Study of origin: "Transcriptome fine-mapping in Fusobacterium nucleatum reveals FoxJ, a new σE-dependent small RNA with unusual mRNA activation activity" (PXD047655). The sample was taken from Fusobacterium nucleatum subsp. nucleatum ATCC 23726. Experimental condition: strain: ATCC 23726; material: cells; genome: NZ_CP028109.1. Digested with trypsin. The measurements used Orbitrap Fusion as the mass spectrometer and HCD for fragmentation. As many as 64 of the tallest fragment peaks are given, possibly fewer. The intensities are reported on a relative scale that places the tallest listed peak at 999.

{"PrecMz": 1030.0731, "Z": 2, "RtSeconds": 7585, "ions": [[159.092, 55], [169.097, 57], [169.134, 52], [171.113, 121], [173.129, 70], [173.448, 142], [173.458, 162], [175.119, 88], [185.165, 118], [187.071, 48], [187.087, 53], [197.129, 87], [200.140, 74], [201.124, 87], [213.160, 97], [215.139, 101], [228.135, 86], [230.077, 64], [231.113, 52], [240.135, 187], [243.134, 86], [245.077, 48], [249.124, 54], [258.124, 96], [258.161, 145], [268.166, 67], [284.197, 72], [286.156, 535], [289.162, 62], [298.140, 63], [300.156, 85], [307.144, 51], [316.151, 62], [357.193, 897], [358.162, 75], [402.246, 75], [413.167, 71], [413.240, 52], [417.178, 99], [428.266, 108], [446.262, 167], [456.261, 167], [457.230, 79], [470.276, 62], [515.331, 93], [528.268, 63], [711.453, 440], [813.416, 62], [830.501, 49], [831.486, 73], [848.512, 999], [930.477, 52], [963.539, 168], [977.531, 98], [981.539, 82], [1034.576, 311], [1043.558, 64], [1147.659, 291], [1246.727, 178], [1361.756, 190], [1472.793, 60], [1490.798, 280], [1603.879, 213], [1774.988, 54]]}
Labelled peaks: y1 +R (175.119) | y2 +N (289.162) | y3 +L (402.246) | y4 +L (515.331) | y6 +PV (711.453) | y7 +H (848.512) | y8 +D (963.539) | y9 +A (1034.576) | y10 +I (1147.659) | y11 +V (1246.727) | y12 +D (1361.756) | y13 +E (1490.798) | y14 +I (1603.879) | b2 +VW (286.156) | b3 +A (357.193) | b4 +V (456.261) | b7 +IED (813.416) | y7-17 (831.486) | y13-18 (1472.793) | a2 (258.161) | a4 (428.266) | int(PV-28) (169.134) | int(AV) (171.113) | int(VI-28) (185.165) | int(AD) (187.071) | int(PV) (197.129) | int(LN-28) (200.140) | int(VI) (213.160) | int(IE-28) (215.139) | int(LN) (228.135) | int(IE) (243.134) | int(ED) (245.077) | int(WA) (258.124) | int(AVI) (284.197) | int(IAD) (300.156) | int(IED) (358.162) | int(AVIE) (413.240) | int(VIED) (457.230) | int(WAVI) (470.276) | W immonium (159.092)
Proposed peptide: VWAVIEDVIADHPVLLNR (almost certain)
PTMs: none | Formula: C95H151N25O26 | Calculated mass: 2058.1262 Da | Bonds covered: 15 of 17 | Protein match: DNA-directed RNA polymerase subunit beta' (rpoC, Q8RHI7) | Residues: 397-414 | Measured neutral mass: 2058.132 Da | Order not shown by the fragments: V1-W2, P13-V14